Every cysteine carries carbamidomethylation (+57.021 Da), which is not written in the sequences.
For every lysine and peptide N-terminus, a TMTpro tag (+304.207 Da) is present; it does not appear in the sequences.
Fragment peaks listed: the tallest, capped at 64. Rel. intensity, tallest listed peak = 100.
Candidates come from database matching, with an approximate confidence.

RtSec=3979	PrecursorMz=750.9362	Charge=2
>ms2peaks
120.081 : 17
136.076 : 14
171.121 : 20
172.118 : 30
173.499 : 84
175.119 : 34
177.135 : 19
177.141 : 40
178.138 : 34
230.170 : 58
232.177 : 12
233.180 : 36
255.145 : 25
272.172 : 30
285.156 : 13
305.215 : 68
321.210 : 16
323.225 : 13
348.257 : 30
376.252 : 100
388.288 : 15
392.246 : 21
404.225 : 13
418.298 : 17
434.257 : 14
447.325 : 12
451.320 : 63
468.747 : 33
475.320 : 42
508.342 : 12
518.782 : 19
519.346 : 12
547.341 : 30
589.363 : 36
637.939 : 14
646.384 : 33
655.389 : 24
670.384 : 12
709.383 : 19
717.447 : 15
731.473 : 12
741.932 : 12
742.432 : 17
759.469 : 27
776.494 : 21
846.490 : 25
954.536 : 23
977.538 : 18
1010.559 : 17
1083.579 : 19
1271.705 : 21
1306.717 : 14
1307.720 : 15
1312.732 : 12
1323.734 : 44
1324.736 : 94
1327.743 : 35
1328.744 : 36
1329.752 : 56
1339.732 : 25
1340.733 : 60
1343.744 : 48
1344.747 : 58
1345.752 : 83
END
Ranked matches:
1. LEVAELNGVPR (0.90)
Modified residues: only the fixed ones | Molecular formula: C60[13C]7H114N16[15N]2O20 | Calculated mass: 1499.8632 Da | Cleavages seen: 6 of 10 | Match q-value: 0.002 | Source protein: Isoform 2 of Plakophilin-2 (Pkp2, F1M7L9-2) | Species: Rattus norvegicus
Ions assigned:
  175.119 y1
  255.145 y2-NH3
  272.172 y2
  305.215 intact tag
  418.298 b1
  519.346 a2
  547.341 b2
  655.389 y6
  717.447 b4
  741.932 parent-H2O 2+
  742.432 parent-NH3 2+
  846.490 b5
  954.536 y9
  1083.579 y10

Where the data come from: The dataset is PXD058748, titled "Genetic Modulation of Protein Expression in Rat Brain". This sample is of Rattus norvegicus origin. Experimental condition: material: whole brain. The protease here was trypsin. Data were collected with HCD fragmentation on Orbitrap Fusion.